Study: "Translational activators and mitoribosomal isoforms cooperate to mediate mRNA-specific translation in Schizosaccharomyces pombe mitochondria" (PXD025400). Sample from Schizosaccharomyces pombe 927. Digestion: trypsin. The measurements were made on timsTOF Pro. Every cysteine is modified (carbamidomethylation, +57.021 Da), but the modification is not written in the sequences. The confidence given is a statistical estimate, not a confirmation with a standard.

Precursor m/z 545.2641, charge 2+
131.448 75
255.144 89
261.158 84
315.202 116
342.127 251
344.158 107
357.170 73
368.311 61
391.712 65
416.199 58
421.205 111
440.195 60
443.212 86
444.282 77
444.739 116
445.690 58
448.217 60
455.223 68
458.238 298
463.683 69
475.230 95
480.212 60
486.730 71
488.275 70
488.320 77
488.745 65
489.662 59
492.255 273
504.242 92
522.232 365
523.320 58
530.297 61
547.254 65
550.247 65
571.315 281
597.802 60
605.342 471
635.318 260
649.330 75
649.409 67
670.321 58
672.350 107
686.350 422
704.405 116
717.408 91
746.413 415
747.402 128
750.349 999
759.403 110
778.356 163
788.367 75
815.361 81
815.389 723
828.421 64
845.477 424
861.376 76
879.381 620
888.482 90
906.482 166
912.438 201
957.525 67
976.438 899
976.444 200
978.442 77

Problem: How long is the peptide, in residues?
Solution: Number of residues: 9.

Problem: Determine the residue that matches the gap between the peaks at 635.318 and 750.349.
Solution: The difference is 115.031, which corresponds to aspartate (D), residue mass 115.027.

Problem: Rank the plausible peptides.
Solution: LPEDIAM[+15.9949]ER
Match confidence: very strong, 99%

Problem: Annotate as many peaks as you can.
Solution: 522.232 [y4], 635.318 [y5], 750.349 [y6], 879.381 [y7], 440.195 [y7(2+)], 976.438 [y8], 458.238 [y4-64], 571.315 [y5-64], 815.389 [y7-64], 861.376 [y7-18], 912.438 [y8-64], 480.212 [y8-17(2+)], 342.127 [int PED]

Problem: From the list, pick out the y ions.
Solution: y4, y5, y6, y7 and y8.

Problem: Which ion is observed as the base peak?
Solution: m/z: 750.349 | Ion: y6 | Description: the last 6 residues (DIAMER), charge 1+

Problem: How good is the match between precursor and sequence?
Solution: The expected m/z is 545.2659, making the error -3.3 ppm.

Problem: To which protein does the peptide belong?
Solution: Small ribosomal subunit protein uS5m (mrp5, Q10234), residues 364 to 372.